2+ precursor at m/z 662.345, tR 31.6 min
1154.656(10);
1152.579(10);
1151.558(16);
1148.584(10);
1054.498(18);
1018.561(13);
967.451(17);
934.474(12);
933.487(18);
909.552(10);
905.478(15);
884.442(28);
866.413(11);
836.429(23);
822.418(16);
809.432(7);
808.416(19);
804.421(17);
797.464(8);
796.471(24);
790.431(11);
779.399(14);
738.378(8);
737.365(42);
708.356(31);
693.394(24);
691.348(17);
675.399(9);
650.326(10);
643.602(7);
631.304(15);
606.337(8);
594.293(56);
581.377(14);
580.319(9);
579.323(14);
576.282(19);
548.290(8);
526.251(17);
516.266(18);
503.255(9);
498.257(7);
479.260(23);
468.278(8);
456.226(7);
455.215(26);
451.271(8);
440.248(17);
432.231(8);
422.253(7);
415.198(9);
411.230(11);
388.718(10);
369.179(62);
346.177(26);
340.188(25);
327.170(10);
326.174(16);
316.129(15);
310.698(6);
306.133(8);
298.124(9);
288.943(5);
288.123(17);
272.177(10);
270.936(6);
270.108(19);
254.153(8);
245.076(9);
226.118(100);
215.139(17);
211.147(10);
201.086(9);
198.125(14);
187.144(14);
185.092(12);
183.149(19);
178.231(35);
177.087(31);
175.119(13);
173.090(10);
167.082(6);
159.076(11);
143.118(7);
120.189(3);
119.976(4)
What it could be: {"ITPQPGVDPIEAS": 0.99}
PTMs: none | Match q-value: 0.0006 | Cleavage: one end was not made by the enzyme | Residues the ladder does not order: I1-T2, P3-Q4, P5-V7, A12-S13
Ion assignments: 177.09 -> y2, 306.13 -> y3, 516.27 -> y5, 631.30 -> y6, 884.44 -> y9, 215.14 -> b2, 440.25 -> b4, 693.39 -> b7, 808.42 -> b8, 905.48 -> b9, 1018.56 -> b10, 159.08 -> y2-H2O, 288.12 -> y3-H2O, 498.26 -> y5-H2O, 866.41 -> y9-H2O, 187.14 -> a2

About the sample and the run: Source species: Pyropia haitanensis. Conditions of this sample: material: thalli; treatment: hydrated (control). Digestion enzyme: trypsin. MS2 spectra: HCD, acquired on Orbitrap Fusion Lumos.